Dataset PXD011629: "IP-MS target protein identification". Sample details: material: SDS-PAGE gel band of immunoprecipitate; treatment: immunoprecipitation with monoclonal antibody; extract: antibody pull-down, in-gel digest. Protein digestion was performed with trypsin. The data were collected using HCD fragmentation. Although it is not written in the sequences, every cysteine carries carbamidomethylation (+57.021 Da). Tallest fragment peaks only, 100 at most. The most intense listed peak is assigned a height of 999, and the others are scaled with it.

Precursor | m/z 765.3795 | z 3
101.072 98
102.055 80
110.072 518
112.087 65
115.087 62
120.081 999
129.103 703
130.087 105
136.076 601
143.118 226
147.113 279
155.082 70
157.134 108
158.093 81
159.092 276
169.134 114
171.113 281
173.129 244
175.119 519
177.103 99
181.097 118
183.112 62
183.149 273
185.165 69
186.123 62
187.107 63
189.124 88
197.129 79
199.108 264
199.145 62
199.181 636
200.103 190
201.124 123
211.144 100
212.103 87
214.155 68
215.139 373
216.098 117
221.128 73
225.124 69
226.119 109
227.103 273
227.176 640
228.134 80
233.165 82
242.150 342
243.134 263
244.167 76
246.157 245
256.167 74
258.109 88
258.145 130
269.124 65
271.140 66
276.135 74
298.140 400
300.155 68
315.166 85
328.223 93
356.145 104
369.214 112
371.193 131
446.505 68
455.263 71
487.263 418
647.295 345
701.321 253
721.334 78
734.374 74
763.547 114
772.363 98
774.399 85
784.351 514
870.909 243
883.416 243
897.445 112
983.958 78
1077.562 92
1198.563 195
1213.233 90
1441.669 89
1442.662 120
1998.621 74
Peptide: LLTPEAVEGWSDLVHCPSQR
Confidence: very strong, 99%
PTMs: only the fixed ones
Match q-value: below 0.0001
Peak identities:
101.072: Imm-Q
102.055: Imm-E
110.072: Imm-H
112.087: Imm-R-NH3
158.093: y(1)-NH3
159.092: Imm-W
175.119: y(1)
199.181: a(2)
227.176: b(2)
298.140: internal PEA
300.155: internal EAV
328.223: b(3)
487.263: y(4)
647.295: y(5)
721.334: y(12) 2+
784.351: y(6)
870.909: y(15) 2+
883.416: y(7)
983.958: y(17) 2+
1198.563: y(10)
1441.669: y(12)
1442.662: y(12) iso1